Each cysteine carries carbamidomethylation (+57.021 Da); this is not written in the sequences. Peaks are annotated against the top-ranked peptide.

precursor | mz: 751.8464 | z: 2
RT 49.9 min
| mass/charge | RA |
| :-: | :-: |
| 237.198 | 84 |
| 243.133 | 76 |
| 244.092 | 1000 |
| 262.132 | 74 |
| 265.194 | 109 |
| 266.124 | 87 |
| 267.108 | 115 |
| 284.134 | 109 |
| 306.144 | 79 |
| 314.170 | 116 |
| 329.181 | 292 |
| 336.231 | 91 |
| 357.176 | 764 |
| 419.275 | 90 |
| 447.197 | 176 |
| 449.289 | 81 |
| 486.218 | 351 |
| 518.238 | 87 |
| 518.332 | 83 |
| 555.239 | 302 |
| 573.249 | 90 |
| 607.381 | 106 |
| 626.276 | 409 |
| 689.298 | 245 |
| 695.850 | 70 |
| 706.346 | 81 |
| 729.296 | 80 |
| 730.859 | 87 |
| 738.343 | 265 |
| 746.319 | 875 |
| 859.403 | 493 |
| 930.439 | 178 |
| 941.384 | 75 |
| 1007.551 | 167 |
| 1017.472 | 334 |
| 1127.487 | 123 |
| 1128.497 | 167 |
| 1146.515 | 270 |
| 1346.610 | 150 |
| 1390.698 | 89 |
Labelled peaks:
m/z 284.134: y2 +QH
m/z 447.197: y3 +Y
m/z 518.238: y4 +A
m/z 689.298: y6 +GN
m/z 746.319: y7 +G
m/z 859.403: y8 +I
m/z 930.439: y9 +A
m/z 1017.472: y10 +S
m/z 1146.515: y11 +E
m/z 244.092: b2 +[+43.0058]-EA
m/z 357.176: b3 +I
m/z 486.218: b4 +E
m/z 573.249: b5 +S
m/z 266.124: y2-H2O
m/z 267.108: y2-NH3
m/z 729.296: y7-NH3
m/z 1128.497: y11-H2O
m/z 555.239: b5-H2O
m/z 626.276: b6-H2O
m/z 329.181: a3
m/z 243.133: int IE
m/z 314.170: int AIE
Match: [+43.0058]-EAIESAIGGNAYQH, 99%
Formula: C63H95N19O24
Calculated monoisotopic mass: 1501.6797 Da
Precursor mass error: -1.0 ppm
Backbone bonds with an ion: 10 of 13
Organism: Homo sapiens

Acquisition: The sample was sourced from Homo sapiens. Recorded for this sample: strain: BT-474; material: cultured breast cancer cells; extract: full proteome, hydrophilic strong anion exchange fractionation; fraction: 17. Fragment ions were generated by HCD.